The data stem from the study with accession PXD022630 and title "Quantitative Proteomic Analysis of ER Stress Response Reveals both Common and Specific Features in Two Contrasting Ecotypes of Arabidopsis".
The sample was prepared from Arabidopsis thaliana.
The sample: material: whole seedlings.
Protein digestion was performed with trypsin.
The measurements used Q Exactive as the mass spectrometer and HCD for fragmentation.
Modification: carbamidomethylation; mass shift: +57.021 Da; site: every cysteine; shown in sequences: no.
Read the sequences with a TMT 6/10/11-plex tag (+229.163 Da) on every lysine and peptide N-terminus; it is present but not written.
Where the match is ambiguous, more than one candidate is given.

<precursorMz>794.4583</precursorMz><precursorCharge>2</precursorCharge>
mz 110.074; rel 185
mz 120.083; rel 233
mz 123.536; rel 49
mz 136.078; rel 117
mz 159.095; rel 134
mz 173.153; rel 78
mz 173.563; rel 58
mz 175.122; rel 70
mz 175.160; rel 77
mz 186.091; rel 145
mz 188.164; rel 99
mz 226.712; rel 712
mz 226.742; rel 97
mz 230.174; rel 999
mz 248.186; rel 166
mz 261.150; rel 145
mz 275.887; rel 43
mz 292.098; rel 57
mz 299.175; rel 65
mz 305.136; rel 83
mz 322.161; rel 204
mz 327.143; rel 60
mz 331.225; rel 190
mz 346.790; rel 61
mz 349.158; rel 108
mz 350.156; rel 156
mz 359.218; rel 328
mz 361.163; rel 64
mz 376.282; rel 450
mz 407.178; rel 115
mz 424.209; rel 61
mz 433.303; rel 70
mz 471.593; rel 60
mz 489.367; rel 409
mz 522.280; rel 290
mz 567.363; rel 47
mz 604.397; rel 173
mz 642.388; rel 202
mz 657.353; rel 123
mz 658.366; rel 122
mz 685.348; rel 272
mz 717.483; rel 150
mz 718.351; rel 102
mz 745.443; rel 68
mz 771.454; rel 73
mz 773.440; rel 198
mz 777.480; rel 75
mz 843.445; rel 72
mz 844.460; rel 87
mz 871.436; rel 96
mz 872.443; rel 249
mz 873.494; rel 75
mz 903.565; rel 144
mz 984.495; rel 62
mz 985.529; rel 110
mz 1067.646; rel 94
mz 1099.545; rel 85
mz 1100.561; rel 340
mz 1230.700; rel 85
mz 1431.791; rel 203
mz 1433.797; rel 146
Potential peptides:
1. EYYWLDLK (confidence 0.99)
Calculated mass: 1586.8750 Da; Error: +17.0 ppm; Bond coverage: 7 of 7; Measured neutral mass: 1586.902 Da
Labelled peaks:
mz 110.074; rel 185; id ?
mz 120.083; rel 233; id ?
mz 123.536; rel 49; id ?
mz 136.078; rel 117; id immonium Y
mz 159.095; rel 134; id immonium W
mz 173.153; rel 78; id ?
mz 173.563; rel 58; id ?
mz 175.122; rel 70; id ?
mz 175.160; rel 77; id ?
mz 186.091; rel 145; id ?
mz 188.164; rel 99; id ?
mz 226.712; rel 712; id ?
mz 226.742; rel 97; id ?
mz 230.174; rel 999; id cleaved tag
mz 248.186; rel 166; id ?
mz 261.150; rel 145; id ?
mz 275.887; rel 43; id ?
mz 292.098; rel 57; id ?
mz 299.175; rel 65; id ?
mz 305.136; rel 83; id ?
mz 322.161; rel 204; id ?
mz 327.143; rel 60; id ?
mz 331.225; rel 190; id a1
mz 346.790; rel 61; id ?
mz 349.158; rel 108; id ?
mz 350.156; rel 156; id ?
mz 359.218; rel 328; id b1
mz 361.163; rel 64; id ?
mz 376.282; rel 450; id y1
mz 407.178; rel 115; id ?
mz 424.209; rel 61; id ?
mz 433.303; rel 70; id ?
mz 471.593; rel 60; id ?
mz 489.367; rel 409; id y2
mz 522.280; rel 290; id b2
mz 567.363; rel 47; id ?
mz 604.397; rel 173; id y3
mz 642.388; rel 202; id ?
mz 657.353; rel 123; id a3
mz 658.366; rel 122; id ?
mz 685.348; rel 272; id b3
mz 717.483; rel 150; id y4
mz 718.351; rel 102; id ?
mz 745.443; rel 68; id ?
mz 771.454; rel 73; id ?
mz 773.440; rel 198; id ?
mz 777.480; rel 75; id ?
mz 843.445; rel 72; id a4
mz 844.460; rel 87; id ?
mz 871.436; rel 96; id b4
mz 872.443; rel 249; id ?
mz 873.494; rel 75; id ?
mz 903.565; rel 144; id y5
mz 984.495; rel 62; id ?
mz 985.529; rel 110; id ?
mz 1067.646; rel 94; id ?
mz 1099.545; rel 85; id b6
mz 1100.561; rel 340; id ?
mz 1230.700; rel 85; id ?
mz 1431.791; rel 203; id ?
mz 1433.797; rel 146; id ?